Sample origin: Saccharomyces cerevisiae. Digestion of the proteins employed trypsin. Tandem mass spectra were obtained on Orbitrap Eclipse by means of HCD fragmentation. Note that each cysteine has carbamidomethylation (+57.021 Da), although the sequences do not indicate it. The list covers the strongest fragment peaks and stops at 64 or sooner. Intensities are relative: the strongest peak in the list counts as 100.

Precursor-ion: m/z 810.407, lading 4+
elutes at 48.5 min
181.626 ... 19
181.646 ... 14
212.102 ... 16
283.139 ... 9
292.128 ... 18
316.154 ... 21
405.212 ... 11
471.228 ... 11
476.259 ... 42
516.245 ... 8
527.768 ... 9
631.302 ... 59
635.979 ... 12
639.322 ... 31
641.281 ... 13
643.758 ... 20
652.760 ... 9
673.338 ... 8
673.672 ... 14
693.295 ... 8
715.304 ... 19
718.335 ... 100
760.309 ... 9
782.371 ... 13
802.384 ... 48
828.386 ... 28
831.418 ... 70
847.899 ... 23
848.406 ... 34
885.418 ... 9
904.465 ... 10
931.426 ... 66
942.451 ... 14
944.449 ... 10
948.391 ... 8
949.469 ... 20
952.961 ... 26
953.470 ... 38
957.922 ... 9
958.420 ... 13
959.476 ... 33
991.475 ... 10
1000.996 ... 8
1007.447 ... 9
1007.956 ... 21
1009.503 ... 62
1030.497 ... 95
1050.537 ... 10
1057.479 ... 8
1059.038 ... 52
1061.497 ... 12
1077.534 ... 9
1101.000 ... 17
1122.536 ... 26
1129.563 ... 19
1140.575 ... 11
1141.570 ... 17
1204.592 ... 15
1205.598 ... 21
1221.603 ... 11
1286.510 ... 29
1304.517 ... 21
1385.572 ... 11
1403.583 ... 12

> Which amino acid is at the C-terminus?
Arginine, i.e. R.

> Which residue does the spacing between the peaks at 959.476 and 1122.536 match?
The spacing comes out at 163.060. That corresponds to tyrosine (Y), residue mass 163.063.

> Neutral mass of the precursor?
Neutral mass = 4 × (m/z − 1.00728) = 3237.599 Da.

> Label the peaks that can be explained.
y3 +ETR at 405.212; y5 +PE at 631.302; y5++ at 316.154; y6 +S at 718.335; y7 +I at 831.418; y8 +Q at 959.476; y9 +Y at 1122.536; y10 +V at 1221.603; b2 +NP at 212.102; b3 +A at 283.139; b9++ at 471.228; b10++ +I at 527.768; b15++ at 782.371; b16++ +M at 847.899; b18++ +PI at 952.961; b19++ +L at 1009.503; b19+++ at 673.338; b20++ +V at 1059.038; b21++ +Y at 1140.575; b22++ +Q at 1204.592; y4-H2O at 516.245; y8-NH3 at 942.451; b18-NH3++ at 944.449; b19-NH3++ at 1000.996; b20-NH3++ at 1050.537; int(YQ) at 292.128; b19+++ M+1 at 673.672; b16++ M+1 at 848.406; b18++ M+1 at 953.470

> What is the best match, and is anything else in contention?
NPAPMHGHVILGSDHMPILVYQISPEETR - 0.99

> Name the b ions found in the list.
b2, b3, b9, b10, b15, b16, b18, b19, b20, b21 and b22.

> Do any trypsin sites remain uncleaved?
Zero.